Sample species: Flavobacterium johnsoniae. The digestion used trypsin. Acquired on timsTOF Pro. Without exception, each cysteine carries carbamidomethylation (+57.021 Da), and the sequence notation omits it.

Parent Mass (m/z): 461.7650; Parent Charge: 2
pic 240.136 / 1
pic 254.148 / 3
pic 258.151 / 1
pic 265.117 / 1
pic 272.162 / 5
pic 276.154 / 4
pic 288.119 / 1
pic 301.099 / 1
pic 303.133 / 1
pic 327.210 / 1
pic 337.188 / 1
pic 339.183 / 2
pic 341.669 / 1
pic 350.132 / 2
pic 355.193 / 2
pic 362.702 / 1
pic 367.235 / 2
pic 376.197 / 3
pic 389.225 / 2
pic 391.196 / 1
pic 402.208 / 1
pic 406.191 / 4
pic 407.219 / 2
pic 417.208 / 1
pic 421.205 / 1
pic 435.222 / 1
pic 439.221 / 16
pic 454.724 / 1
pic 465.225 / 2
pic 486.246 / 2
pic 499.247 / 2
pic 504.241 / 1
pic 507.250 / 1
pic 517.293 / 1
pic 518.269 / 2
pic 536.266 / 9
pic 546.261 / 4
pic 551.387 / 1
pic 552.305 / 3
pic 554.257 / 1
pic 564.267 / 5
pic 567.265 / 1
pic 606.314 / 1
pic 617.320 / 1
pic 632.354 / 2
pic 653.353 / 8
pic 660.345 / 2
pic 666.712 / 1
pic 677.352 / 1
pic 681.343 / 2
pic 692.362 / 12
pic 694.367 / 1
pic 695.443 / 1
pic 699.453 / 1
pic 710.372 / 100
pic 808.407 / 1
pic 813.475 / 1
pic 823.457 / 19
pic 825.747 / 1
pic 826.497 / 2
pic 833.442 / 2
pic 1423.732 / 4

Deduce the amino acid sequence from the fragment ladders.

Converting the precursor at m/z 461.7650 (2+) to neutral mass gives 921.515 Da.

y ladder from the C-terminus, baseline water + proton = 19.018:
y2 276.154: +257.136 = maybe A + W, or E + K, or R + T; order not shown
y3 439.221: +163.067 = Y
y4 552.305: +113.084 = L/I
y5 653.353: +101.048 = T
y6 710.372: +57.019 = G
y7 823.457: +113.085 = L/I
The last y ion falls 99.07 short of MH+, which corresponds to V

The steps fix VLGTLY<257.136>, where a mass stands for residues that they leave open. Read L as L or I.

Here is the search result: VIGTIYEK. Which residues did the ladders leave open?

257.136 = EK (calculated 257.138)
Peptide mass: 921.517 Da (calculated).

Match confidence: confident
Peaks accounted for: 272.162 is int. IGT, 276.154 is y2, 421.205 is y3-H2O, 435.222 is int. GTIY, 439.221 is y3, 507.250 is int. TIYE, 552.305 is y4, 653.353 is y5, 692.362 is y6-H2O, 710.372 is y6, 823.457 is y7